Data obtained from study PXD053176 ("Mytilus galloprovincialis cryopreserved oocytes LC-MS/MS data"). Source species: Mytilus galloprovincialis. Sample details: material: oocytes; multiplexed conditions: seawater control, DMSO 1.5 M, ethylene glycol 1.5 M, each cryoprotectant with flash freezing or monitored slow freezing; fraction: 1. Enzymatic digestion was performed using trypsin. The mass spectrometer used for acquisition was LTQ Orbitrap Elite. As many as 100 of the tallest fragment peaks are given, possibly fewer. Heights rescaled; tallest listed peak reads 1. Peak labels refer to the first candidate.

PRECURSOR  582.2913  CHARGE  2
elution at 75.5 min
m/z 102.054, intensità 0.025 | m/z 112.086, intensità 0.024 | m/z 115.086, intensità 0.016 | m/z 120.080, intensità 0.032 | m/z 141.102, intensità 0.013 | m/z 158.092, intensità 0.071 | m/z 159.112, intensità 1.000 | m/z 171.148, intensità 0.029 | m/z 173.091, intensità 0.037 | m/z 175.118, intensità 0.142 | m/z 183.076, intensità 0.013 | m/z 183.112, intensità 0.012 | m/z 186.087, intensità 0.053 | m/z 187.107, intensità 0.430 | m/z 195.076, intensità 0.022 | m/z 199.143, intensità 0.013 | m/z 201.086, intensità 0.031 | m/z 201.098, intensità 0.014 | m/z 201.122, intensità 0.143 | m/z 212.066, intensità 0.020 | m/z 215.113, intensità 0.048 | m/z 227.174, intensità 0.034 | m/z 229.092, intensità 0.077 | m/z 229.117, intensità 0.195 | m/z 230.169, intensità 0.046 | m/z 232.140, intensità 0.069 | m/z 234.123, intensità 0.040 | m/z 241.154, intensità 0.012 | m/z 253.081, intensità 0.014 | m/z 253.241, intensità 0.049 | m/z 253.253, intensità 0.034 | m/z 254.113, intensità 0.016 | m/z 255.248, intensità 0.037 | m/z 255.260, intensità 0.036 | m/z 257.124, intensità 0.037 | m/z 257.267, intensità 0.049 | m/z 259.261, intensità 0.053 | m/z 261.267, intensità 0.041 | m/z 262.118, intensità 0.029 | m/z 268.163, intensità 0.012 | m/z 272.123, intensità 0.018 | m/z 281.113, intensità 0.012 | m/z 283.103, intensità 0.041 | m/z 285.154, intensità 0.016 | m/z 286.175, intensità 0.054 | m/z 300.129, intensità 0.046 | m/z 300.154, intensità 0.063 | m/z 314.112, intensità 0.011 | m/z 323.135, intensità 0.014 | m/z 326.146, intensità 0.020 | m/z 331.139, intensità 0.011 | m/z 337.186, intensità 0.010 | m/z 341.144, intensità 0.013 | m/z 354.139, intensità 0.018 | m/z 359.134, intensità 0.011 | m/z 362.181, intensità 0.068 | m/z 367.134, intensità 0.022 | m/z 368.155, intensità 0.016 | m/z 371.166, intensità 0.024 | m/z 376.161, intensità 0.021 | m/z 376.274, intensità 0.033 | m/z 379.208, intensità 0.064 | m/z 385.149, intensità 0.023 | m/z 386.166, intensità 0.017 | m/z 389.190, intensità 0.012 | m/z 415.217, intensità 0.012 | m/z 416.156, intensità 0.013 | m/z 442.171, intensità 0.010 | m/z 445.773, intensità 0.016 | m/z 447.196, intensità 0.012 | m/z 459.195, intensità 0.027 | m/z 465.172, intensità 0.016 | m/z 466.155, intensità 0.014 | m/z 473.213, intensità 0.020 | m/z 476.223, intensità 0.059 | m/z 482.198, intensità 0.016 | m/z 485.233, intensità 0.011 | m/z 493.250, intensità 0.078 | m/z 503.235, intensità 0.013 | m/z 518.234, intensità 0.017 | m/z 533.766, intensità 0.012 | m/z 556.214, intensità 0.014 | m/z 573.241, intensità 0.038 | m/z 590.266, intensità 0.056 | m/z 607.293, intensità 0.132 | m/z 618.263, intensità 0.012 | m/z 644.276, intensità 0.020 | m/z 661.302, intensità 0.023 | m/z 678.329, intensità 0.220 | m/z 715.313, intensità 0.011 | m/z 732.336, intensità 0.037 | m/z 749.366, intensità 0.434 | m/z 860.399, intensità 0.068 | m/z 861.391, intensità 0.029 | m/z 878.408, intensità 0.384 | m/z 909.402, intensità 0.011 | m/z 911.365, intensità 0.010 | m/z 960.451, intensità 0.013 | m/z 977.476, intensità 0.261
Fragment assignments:
175.118	y1
232.140	y2
379.208	y3
493.250	y4
607.293	y5
678.329	y6
749.366	y7
878.408	y8
977.476	y9
187.107	b2
286.175	b3
415.217	b4
158.092	y1-NH3
215.113	y2-NH3
362.181	y3-NH3
476.223	y4-NH3
590.266	y5-NH3
661.302	y6-NH3
732.336	y7-NH3
860.399	y8-H2O
960.451	y9-NH3
268.163	b3-H2O
159.112	a2
171.148	int(VV-CO)
173.091	int(EA-CO)
183.076	int(EA-H2O)
186.087	int(AN)
199.143	int(VV)
201.086	int(EA)
201.098	int(NN-CO)
201.122	int(VE-CO)
229.092	int(NN)
229.117	int(VE)
234.123	int(NF-CO)
254.113	int(EAA-H2O)
257.124	int(AAN)
262.118	int(NF)
272.123	int(EAA)
300.129	int(ANN)
300.154	int(VEA)
371.166	int(AANN)
376.161	int(NNF)
386.166	int(EAAN)
447.196	int(ANNF)
102.054	immonium E
112.086	immonium R-NH3
120.080	immonium F
Proposed sequence: SVVEAANNFGR
Chance of being right: 0.99
Mods: none
Molecular formula: C49H78N16O17
Theoretical neutral mass: 1162.5731 Da
Precursor error: -4.3 ppm
Backbone bonds with an ion: 9 of 10
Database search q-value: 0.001
Organism: Mytilus galloprovincialis
Neutral mass: 1162.568 Da
Order taken from the database: S1-V2